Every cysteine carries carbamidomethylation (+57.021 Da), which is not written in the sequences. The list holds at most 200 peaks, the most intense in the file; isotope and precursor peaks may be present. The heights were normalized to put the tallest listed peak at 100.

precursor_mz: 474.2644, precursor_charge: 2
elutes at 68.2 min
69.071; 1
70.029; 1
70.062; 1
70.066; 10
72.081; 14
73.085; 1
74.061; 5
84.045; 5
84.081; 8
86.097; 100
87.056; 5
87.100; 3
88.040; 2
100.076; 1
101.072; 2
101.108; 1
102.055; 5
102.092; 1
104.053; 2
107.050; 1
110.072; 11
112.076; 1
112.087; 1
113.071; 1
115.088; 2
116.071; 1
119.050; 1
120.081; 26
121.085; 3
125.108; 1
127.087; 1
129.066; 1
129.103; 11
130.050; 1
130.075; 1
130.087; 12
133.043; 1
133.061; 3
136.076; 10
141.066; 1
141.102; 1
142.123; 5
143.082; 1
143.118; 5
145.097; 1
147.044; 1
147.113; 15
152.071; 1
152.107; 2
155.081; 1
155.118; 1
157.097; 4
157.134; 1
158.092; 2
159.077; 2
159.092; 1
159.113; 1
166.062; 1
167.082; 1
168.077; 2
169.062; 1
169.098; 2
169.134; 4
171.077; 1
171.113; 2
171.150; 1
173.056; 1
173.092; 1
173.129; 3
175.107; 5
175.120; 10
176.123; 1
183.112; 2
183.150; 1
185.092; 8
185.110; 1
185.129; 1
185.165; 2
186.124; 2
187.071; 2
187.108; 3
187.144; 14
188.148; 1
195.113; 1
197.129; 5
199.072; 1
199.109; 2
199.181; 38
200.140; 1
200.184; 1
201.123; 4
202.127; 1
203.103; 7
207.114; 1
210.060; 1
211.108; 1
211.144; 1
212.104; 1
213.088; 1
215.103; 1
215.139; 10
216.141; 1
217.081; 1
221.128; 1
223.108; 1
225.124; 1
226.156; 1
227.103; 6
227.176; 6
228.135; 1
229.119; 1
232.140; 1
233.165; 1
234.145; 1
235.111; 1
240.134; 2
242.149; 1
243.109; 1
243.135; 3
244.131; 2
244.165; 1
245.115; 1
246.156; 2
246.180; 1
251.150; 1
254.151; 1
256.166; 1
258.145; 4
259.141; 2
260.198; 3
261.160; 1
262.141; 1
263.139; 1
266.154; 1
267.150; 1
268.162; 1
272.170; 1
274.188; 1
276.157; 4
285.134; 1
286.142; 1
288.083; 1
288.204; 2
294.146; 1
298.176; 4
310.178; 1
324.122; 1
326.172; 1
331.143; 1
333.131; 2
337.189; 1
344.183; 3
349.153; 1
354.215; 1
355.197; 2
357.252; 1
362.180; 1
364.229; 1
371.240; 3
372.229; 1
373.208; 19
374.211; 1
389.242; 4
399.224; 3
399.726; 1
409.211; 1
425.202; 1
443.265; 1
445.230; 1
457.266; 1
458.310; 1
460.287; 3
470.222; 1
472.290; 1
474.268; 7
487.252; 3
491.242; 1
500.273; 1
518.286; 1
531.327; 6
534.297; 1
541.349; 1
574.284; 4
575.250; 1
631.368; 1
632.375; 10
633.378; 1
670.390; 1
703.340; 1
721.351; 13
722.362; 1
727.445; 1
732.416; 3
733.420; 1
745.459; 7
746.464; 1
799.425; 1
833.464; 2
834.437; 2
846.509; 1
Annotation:
147.113 → y1
276.157 → y2
373.208 → y3
487.252 → y4
244.131 → y4²⁺
574.284 → y5
721.351 → y6
834.437 → y7
227.176 → b2
129.103 → y1-H2O
130.087 → y1-NH3
258.145 → y2-H2O
355.197 → y3-H2O
470.222 → y4-NH3
703.340 → y6-H2O
409.211 → y7-NH3²⁺
443.265 → b4-H2O
199.181 → a2
199.109 → PE-CO internal
212.104 → NP internal
227.103 → PE internal
233.165 → IF-CO internal
261.160 → IF internal
331.143 → FSN-H2O internal
349.153 → FSN internal
70.066 → imm(P)
84.045 → imm(E-H2O)
84.081 → imm(K-NH3)
86.097 → imm(L/I)
87.056 → imm(N)
101.108 → imm(K)
102.055 → imm(E)
120.081 → imm(F)
87.100 → imm(L/I)+i
121.085 → imm(F)+i
200.184 → a2+i
374.211 → y3+i
Possible identities:
1) LIFSNPEK (0.99)
Elemental formula: C44H70N10O13 | Theoretical neutral mass: 946.5124 Da | Matched intensity: 50% | Stretches of unproven order: none

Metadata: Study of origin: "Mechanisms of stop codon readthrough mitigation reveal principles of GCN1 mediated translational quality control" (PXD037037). The study covers Caenorhabditis elegans and Homo sapiens. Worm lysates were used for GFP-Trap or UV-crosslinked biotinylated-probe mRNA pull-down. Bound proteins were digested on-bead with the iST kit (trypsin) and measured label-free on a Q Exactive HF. Protease used: trypsin. Instrument: Q Exactive HF, HCD.